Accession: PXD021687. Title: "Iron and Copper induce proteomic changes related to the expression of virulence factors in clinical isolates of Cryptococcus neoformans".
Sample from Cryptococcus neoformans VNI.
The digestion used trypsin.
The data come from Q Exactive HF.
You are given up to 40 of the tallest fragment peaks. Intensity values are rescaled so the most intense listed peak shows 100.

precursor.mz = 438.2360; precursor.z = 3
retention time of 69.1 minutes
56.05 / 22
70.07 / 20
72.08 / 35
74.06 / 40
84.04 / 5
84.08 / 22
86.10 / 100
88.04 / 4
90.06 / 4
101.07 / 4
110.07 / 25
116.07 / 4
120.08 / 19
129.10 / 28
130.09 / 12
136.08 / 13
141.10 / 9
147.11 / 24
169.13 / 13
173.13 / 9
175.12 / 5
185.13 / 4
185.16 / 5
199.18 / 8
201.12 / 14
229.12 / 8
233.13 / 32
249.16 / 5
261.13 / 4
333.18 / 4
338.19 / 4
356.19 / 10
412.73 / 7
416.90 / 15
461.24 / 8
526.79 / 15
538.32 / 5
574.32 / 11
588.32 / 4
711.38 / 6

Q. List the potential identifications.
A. M[+15.9949]IDLIHLQADK
Match probability: 99%

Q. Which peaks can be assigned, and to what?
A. imm. L/I (86.10), y1^2 (74.06), a2 (233.13), y1-H2O (129.10), imm. H (110.07), y1 (147.11), imm. K-NH3 (84.08), y9^2 (526.79), parent-CH4SO^3 (416.90), internal ID-CO (201.12), y1-NH3 (130.09), y5 (574.32), y6^2 (356.19), y4 (461.24), internal ID (229.12), y7^2 (412.73), y6 (711.38), imm. Q-NH3 (84.04), b5-CH4SO (538.32), b2 (261.13), y3 (333.18), imm. Q (101.07), imm. D (88.04)

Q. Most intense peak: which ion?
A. m/z 86.10 is assigned as imm. L/I, that is, the immonium ion of leucine or isoleucine.